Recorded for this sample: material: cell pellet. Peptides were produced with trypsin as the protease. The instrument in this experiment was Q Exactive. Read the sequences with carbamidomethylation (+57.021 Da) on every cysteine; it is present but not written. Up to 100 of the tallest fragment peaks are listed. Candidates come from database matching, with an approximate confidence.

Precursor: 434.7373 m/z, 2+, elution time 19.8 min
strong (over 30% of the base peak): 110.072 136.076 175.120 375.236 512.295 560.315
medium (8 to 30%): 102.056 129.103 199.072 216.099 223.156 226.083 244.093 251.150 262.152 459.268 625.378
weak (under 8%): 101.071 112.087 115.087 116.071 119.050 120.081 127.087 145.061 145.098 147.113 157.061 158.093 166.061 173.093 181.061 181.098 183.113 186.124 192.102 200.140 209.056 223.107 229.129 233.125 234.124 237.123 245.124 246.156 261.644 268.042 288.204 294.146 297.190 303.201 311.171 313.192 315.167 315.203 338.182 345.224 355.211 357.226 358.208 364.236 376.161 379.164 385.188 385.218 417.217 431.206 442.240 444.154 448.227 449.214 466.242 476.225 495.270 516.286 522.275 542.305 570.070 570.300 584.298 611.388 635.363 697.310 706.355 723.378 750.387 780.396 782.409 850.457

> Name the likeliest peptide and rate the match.
ENIHLSR
Conf.: 99%

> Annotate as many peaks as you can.
- 102.056: a1
- 110.072: immonium H
- 112.087: immonium R-NH3
- 158.093: y1-NH3
- 175.120: y1
- 216.099: a2
- 223.156: int IH-CO
- 226.083: b2-H2O
- 244.093: b2
- 245.124: y2-NH3
- 251.150: int IH
- 262.152: y2
- 313.192: y5++
- 338.182: int HLS
- 357.226: y3-H2O
- 358.208: y3-NH3
- 364.236: int IHL
- 375.236: y3
- 476.225: b4-H2O
- 495.270: y4-NH3
- 512.295: y4
- 625.378: y5

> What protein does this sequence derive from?
Solute-binding protein family 5 domain-containing protein (HMPREF9195_01266, A0AA87NS15, Treponema medium), residues 239 to 245.

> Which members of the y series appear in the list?
y1, y2, y3, y4 and y5.

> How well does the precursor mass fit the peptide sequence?
The theoretical value, m/z 434.7354, yields a relative error of +4.4 ppm.